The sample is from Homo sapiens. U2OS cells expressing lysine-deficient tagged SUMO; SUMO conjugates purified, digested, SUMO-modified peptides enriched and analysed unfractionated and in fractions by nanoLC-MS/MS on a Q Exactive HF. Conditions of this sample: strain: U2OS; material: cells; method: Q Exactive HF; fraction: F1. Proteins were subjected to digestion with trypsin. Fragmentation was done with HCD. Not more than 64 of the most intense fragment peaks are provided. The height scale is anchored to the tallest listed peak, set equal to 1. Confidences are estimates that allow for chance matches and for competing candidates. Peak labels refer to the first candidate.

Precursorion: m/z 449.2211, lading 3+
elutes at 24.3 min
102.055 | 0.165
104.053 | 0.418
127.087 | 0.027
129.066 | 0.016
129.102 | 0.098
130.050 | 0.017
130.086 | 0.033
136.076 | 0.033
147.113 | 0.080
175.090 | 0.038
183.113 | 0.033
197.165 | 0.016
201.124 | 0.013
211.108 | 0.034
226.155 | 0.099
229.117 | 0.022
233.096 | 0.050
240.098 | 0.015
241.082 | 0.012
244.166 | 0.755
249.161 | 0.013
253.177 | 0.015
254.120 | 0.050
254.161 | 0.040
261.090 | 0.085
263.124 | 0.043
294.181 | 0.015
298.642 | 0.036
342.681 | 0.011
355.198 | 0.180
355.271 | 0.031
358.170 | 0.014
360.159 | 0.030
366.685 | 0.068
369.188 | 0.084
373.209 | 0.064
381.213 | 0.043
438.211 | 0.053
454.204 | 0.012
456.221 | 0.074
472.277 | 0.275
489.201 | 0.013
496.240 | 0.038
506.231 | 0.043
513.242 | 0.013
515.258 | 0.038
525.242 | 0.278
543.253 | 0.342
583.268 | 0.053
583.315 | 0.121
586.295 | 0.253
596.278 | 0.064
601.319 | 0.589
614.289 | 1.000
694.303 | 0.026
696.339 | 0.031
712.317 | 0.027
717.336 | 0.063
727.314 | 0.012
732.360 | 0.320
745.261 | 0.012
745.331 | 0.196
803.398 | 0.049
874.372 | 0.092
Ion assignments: 102.06: imm. E | 104.05: imm. M | 129.10: y1-H2O | 130.09: y1-NH3 | 147.11: y1 | 201.12: internal EV-CO | 211.11: internal EV-H2O | 226.16: y2-H2O | 229.12: internal EV | 233.10: internal ME-CO | 244.17: y2 | 254.16: b2 | 261.09: internal ME | 263.12: b5-H2O 2+ | 298.64: b6-H2O 2+ | 355.20: y3-H2O | 358.17: y6-NH3 2+ | 360.16: internal MEV | 366.69: y6 2+ | 369.19: b3 | 373.21: y3 | 438.21: b4-H2O | 456.22: b4 | 472.28: y4 | 489.20: internal MEVE | 515.26: a5 | 525.24: b5-H2O | 543.25: b5 | 583.32: y5-H2O | 586.30: a6 | 596.28: b6-H2O | 601.32: y5 | 614.29: b6 | 717.34: a7 | 727.31: b7-H2O | 732.36: y6 | 745.33: b7 | 803.40: y7 | 874.37: b8
Proposed peptide: RPDSSAMEVEPK (secure, 99%)
Monoisotopic mass: 1344.6344 Da
Backbone bonds with an ion: 10 of 11
Organism: Homo sapiens
Measured neutral mass: 1344.641 Da
Order not shown by the fragments: R1-P2